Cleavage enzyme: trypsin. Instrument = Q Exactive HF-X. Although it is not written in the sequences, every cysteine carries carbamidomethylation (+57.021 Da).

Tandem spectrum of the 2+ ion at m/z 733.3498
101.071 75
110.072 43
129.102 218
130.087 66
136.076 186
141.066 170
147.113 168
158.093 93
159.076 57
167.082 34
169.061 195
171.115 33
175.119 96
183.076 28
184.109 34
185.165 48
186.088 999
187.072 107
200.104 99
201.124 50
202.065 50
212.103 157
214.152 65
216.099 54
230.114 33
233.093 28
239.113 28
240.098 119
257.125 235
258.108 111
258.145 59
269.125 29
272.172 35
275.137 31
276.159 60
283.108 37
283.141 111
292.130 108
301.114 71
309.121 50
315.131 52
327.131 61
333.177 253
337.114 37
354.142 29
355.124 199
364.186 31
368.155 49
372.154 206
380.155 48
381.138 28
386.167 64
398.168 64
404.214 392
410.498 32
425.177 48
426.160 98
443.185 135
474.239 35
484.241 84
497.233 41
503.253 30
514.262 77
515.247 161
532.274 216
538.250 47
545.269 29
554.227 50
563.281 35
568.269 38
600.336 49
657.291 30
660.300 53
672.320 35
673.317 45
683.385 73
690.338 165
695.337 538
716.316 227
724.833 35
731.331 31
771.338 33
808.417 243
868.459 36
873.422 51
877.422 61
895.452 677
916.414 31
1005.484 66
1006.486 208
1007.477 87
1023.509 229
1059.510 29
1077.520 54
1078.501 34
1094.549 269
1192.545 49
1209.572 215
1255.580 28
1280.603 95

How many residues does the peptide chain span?
It contains 14 residues.

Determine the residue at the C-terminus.
Lysine, symbol K.

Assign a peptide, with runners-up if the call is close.
ANADAQSLYQAGEK (prob. 0.99)

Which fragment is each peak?
186.09 b2, 895.45 y8, 695.34 y6, 404.21 y4, 1094.55 y10, 333.18 y3, 808.42 y7, 257.13 b3, 1023.51 y9, 129.10 y1-18, 532.27 y5, 1209.57 y11, 1006.49 y9-17, 372.15 b4, 355.12 b4-17, 169.06 b2-17, 136.08 Imm-Y, 147.11 y1, 515.25 y5-17, 443.19 b5, 240.10 b3-17, 258.11 internal ADA, 292.13 internal YQ, 187.07 internal AD, 200.10 internal AQ, 426.16 b5-17, 1280.60 y12, 158.09 a2, 514.26 y5-18, 101.07 Imm-Q, 301.11 internal NAD, 130.09 y1-17, 386.17 internal ADAQ, 276.16 y2, 258.15 y2-18, 159.08 internal AD-28, 1077.52 y10-17, 216.10 internal QS, 315.13 internal DAQ, 201.12 internal SL, 554.23 b6-17, 1192.55 y11-17, 425.18 b5-18, 724.83 prec-17^2+, 916.41 b9-18, 364.19 internal SLY, 503.25 y9-18^2+, 354.14 b4-18, 239.11 b3-18

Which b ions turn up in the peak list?
b2, b3, b4 and b5.

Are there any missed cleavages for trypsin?
There are none.